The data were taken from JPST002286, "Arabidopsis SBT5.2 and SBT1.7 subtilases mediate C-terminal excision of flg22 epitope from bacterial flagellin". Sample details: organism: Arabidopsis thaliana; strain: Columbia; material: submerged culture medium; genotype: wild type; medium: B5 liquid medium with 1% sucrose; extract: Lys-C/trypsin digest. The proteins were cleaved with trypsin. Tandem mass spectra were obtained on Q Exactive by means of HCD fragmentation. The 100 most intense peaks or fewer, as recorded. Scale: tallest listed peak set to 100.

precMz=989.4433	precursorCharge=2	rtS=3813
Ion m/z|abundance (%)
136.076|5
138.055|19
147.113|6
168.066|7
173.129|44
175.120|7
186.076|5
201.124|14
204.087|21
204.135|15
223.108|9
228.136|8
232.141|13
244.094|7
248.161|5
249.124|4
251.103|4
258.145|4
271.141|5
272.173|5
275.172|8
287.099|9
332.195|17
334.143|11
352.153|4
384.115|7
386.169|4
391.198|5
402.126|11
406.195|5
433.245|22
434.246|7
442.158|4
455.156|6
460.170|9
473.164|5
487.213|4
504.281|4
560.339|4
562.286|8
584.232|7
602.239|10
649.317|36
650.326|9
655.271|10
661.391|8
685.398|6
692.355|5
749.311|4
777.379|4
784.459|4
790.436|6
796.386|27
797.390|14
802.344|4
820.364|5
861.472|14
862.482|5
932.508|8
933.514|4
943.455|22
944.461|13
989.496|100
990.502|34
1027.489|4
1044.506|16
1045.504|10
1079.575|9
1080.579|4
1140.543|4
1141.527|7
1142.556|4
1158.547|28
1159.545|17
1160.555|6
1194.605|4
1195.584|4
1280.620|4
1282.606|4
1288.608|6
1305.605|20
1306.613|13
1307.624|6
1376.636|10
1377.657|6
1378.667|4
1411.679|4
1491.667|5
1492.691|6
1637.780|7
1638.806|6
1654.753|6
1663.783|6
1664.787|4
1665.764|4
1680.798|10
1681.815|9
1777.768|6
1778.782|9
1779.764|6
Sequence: TVGGGDDAFNTFFSETGAGK (confidence 99%)
PTMs: none
Chemical formula: C86H124N22O32
Monoisotopic mass: 1976.8752 Da
Share of listed intensity explained: 48%
Bonds covered: 16 of 19
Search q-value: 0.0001
Precursor neutral mass: 1976.872 Da
Order not shown by the fragments: T1-V2, G4-D6
Labelled peaks:
147.113  y1
173.129  a2
201.124  b2
204.135  y2
249.124  int. TF
258.145  b3
271.141  int. VGGG
275.172  y3
287.099  int. GGGD
332.195  y4
334.143  int. DAF
433.245  y5
434.246  y5 isotope
487.213  b6
562.286  y6
584.232  b7-H2O
602.239  b7
649.317  y7
650.326  y7 isotope
655.271  b8-H2O
796.386  y8
797.390  y8 isotope
802.344  b9-H2O
943.455  y9
944.461  y9 isotope
1044.506  y10
1045.504  y10 isotope
1140.543  y11-H2O
1141.527  y11-NH3
1158.547  y11
1159.545  y11 isotope
1160.555  y11 2nd isotope
1305.605  y12
1306.613  y12 isotope
1307.624  y12 2nd isotope
1491.667  y14
1777.768  y18
1778.782  y18 isotope